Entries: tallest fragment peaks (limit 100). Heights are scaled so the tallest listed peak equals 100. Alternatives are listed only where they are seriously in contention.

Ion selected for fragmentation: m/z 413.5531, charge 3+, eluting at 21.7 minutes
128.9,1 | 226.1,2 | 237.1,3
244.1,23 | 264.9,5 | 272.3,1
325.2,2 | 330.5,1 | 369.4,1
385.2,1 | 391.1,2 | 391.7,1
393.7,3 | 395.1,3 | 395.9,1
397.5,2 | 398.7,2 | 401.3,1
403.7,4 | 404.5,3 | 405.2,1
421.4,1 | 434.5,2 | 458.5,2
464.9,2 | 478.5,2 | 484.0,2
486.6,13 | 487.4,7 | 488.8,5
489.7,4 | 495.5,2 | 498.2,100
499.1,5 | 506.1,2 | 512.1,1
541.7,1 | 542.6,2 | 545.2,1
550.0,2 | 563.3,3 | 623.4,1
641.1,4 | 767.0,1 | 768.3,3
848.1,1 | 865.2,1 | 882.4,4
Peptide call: INDYVFKDPK (strong, 85%)
Elemental formula: C58H87N13O17; Theoretical neutral mass: 1237.6343 Da; Cleavages seen: 3 of 9; Protein's organism: Akkermansia muciniphila; Observed mass: 1237.637 Da; Order taken from the database: N2-F6, K7-D8, P9-K10
Ions assigned:
* 244.1 = y2
* 487.4 = y4
* 563.3 = y9++
* 498.2 = b8++
* 226.1 = y2-H2O

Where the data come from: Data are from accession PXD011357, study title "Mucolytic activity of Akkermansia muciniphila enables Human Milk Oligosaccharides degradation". Sample: Akkermansia muciniphila ATCC BAA-835. Digestion protease: trypsin. Note that the data were acquired on LTQ Orbitrap with CID fragmentation. Fragment masses are of low resolution, good to about 0.5 m/z.